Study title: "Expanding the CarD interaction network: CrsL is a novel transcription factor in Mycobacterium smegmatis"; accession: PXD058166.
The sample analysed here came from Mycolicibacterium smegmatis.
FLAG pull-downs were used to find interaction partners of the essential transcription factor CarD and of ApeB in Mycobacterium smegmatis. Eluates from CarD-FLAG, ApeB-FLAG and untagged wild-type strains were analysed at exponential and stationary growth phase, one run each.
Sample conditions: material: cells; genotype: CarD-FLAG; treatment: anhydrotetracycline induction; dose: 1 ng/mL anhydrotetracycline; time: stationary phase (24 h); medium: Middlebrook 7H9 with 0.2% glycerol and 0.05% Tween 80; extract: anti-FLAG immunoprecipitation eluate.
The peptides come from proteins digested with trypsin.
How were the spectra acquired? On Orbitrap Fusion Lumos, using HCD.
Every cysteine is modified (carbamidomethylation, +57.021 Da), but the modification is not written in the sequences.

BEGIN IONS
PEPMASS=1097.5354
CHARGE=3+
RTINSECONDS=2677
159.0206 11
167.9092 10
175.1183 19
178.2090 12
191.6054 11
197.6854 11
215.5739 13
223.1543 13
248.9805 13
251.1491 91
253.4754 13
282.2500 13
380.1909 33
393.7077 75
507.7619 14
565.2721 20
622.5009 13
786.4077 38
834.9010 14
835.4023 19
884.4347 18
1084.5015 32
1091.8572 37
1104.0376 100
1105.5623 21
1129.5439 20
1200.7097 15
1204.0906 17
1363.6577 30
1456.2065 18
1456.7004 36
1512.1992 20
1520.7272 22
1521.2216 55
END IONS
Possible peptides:
- LHEGQTSMTVPGGVEVPVEVDDIDHFGNRR, probable
PTMs: none; Monoisotopic mass: 3289.5786 Da; Mass error: +1.8 ppm; Explained intensity: 83%; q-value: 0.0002; Protein: DNA-directed RNA polymerase subunit beta (rpoB, P60281); Species: Mycolicibacterium smegmatis; Residues the ladder does not order: L1-H2, G4-Q5, T6-M8, T9-V10, P11-E15, P17-D21, I23-D24, H25-R29
Assignments: 1104.0376 y20^2+, 251.1491 b2, 393.7077 y6^2+, 1521.2216 y28^2+ isotope, 786.4077 y6, 1091.8572 prec-NH3^3+, 1456.7004 y27^2+ isotope, 380.1909 b3, 1084.5015 b10, 1363.6577 y25^2+, 1520.7272 y28^2+, 1129.5439 y9, 1512.1992 y28-NH3^2+, 565.2721 b5, 835.4023 y14^2+ isotope, 175.1183 y1, 1456.2065 y27^2+, 884.4347 y15^2+, 1204.0906 y22^2+, 834.9010 y14^2+, 507.7619 y8^2+, 223.1543 a2